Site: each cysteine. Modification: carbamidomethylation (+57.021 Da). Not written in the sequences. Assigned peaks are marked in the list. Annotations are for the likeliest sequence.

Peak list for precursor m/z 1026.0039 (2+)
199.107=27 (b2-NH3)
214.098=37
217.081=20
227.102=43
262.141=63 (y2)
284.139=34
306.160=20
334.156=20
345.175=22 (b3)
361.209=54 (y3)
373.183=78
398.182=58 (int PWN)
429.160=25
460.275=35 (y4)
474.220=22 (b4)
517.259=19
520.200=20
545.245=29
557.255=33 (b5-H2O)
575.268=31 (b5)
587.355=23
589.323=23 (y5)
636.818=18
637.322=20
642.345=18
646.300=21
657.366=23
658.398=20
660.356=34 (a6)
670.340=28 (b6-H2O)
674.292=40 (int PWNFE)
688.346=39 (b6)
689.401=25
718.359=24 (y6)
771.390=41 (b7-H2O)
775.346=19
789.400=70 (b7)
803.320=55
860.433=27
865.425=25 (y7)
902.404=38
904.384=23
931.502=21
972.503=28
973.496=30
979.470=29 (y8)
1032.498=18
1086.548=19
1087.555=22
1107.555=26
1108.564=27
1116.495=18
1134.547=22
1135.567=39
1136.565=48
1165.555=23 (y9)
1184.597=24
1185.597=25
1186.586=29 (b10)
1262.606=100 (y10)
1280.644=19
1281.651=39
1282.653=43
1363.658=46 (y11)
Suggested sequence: KSEETITPWNFEEVVDK (0.99)
Elemental formula: C92H139N21O32 | Calculated mass: 2049.9895 Da | Explained intensity: 44% | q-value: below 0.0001 | Order taken from the database: K1-E3, D16-K17

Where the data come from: Digestion was done with trypsin. The mass spectrometer used was Q Exactive, with HCD as the fragmentation method.